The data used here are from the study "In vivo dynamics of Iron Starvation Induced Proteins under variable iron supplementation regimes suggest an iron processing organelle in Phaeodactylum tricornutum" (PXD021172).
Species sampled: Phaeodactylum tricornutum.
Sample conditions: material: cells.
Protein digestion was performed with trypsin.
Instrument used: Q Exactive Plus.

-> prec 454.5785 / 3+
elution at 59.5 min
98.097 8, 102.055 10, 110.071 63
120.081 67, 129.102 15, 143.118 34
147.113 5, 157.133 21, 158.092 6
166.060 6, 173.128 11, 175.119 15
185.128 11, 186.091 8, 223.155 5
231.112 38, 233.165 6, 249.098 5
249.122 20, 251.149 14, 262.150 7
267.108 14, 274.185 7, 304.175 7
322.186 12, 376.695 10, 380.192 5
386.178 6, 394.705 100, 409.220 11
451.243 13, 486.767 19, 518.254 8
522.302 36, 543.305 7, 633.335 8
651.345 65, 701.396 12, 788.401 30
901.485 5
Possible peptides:
1. EFIALHELFSR, 0.99
Modified residues: none
Chemical formula: C64H96N16O17
Matched intensity: 76%
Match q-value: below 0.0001
Source protein: Exocyst complex component Sec3 C-terminal domain-containing protein (PHATRDRAFT_44465, B7FU75)
Location: 1174-1184
Organism: Phaeodactylum tricornutum
Precursor neutral mass: 1360.714 Da
Residues whose order the peaks leave open: E1-F2
Annotation:
  394.71 y_6(2+)
  120.08 Imm-F
  651.35 y_5
  110.07 Imm-H
  522.30 y_4
  788.40 y_6
  157.13 int(IA-28)
  249.12 a_2
  486.77 y_8(2+)
  175.12 y_1
  267.11 int(HE)
  251.15 int(LH)
  451.24 y_7(2+)
  322.19 int(ALH)
  409.22 y_3
  185.13 int(IA)
  102.06 a_1
  633.34 y_5-18
  543.31 y_9(2+)
  262.15 y_2
  158.09 y_1-17
  223.16 int(LH-28)
  249.10 int(HE-18)
  380.19 int(LHE)
  901.49 y_7